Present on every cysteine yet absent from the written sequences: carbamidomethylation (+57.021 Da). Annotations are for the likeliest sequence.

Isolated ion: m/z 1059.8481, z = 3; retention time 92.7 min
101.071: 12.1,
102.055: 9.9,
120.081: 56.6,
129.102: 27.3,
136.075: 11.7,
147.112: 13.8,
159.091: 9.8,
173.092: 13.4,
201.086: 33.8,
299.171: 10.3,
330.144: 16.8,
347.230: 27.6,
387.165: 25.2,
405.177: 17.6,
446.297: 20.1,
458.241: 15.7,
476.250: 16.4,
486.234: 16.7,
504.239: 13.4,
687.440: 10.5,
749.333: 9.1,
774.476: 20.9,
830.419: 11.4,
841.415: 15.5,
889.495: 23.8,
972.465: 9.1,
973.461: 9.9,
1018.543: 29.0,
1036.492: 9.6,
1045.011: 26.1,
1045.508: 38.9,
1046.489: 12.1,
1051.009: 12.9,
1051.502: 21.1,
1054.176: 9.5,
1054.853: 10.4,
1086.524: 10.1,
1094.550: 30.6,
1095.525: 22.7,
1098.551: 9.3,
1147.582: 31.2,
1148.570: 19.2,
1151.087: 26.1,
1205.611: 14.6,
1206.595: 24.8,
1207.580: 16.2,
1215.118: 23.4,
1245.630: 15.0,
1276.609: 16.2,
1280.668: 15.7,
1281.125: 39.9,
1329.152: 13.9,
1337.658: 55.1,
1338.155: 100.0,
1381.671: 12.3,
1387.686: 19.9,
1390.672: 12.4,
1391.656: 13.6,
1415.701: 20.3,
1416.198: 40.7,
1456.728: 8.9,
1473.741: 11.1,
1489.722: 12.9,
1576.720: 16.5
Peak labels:
mz,ion
101.07,imm Q
102.06,a1
120.08,imm F
129.10,y1-H2O
147.11,y1
173.09,a2
201.09,b2
299.17,LQG internal
330.14,b3-H2O
347.23,y3
387.17,b4-H2O
405.18,b4
446.30,y4
476.25,a5
486.23,b5-H2O
504.24,b5
687.44,y7
749.33,b7
774.48,y8
889.50,y9
972.47,b9-H2O
973.46,b9-NH3
1018.54,y10
1036.49,y19-NH3²⁺
1045.01,y19²⁺
1045.51,y19²⁺+i
1054.18,precursor-NH3³⁺
1094.55,y20²⁺
1147.58,y11
1151.09,y21²⁺
1206.60,y22-NH3²⁺
1215.12,y22²⁺
1245.63,b11
1276.61,y12
1329.15,y24-NH3²⁺
1337.66,y24²⁺
1338.16,y24²⁺+i
1390.67,y13
1415.70,y26²⁺
1416.20,y26²⁺+i
1456.73,b13-NH3
1473.74,b13
1576.72,y15
Proposed sequence: EAFGVNMQIVRN(+0.98)LQGENEEEDSGAIVTVK
Probability: 95%
Modifications: deamidation on N12
Elemental formula: C134H217N37O50S
Intensity explained: 75%
Bond coverage: 21 of 28
Observed mass: 3176.522 Da
Residues whose order the peaks leave open: E1-A2, N6-M7, N12-L13, G15-E16, G23-I25, T27-V28

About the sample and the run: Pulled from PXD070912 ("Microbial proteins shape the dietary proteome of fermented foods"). The sample: material: tempeh; extract: SDS lysate, S-Trap tryptic peptides. Enzyme: trypsin. MS2 spectra: HCD, acquired on Orbitrap Exploris 480.